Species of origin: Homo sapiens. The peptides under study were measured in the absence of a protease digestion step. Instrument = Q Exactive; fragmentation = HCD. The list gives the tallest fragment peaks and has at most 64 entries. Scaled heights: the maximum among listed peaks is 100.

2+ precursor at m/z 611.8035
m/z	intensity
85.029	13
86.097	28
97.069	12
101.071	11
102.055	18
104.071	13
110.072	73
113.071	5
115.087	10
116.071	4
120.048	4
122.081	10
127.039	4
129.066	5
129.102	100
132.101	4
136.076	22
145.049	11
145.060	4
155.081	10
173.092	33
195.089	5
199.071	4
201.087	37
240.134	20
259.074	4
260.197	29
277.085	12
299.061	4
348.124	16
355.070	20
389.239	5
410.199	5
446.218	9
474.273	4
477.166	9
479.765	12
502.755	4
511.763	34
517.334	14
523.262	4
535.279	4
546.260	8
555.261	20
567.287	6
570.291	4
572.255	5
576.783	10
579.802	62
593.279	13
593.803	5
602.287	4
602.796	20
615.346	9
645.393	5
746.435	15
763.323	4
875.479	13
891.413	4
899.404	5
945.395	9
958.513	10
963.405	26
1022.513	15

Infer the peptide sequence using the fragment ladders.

With a charge of 2+, the precursor at m/z 611.8035 amounts to 1221.592 Da as a neutral molecule.

y ladder from the C-terminus, baseline water + proton = 19.018:
y1 132.101: +113.083 = L/I
y2 260.197: +128.096 = K
y3 389.239: +129.042 = E
y4 517.334: +128.095 = K
y5 645.393: +128.059 = Q
y6 746.435: +101.042 = T
y7 875.479: +129.044 = E
y8 1022.513: +147.034 = M(+15.99)
Gap between the last y ion and the whole peptide (MH+): 200.09 = a mass that would fit A + E

Reading from the N-terminal end, the b series starts at a proton (1.007):
b2 201.087: +200.080 = a mass that would fit A + E, or C + P
b3 348.124: +147.037 = M(+15.99)
b4 477.166: +129.042 = E
b 963.405: +486.239 = residues not identified by this step
Difference between MH+ less water and the last b ion: 241.18 = a mass that would fit K + L/I

Combined: {200.080}M[+15.9949]ETQKEKL. These steps give only the mass of each gap. I and L are not distinguished.

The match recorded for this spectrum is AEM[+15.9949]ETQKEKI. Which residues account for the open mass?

AE weighs 200.080, for the gap of 200.080.
Total: 1221.591 Da calculated, 1221.592 Da from the precursor.

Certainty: 99%
Ions assigned: 132.10 y1 | 260.20 y2 | 389.24 y3 | 517.33 y4 | 645.39 y5 | 746.44 y6 | 875.48 y7 | 1022.51 y8 | 511.76 y8^2 | 201.09 b2 | 348.12 b3 | 477.17 b4 | 963.41 b8 | 546.26 b9^2 | 479.77 y8-CH4SO^2 | 502.76 y8-H2O^2 | 567.29 y9-H2O^2 | 899.40 b8-CH4SO | 945.40 b8-H2O | 173.09 a2 | 579.80 p-CH4SO^2 | 602.80 p-H2O^2 | 86.10 immonium L/I | 101.07 immonium Q | 102.06 immonium E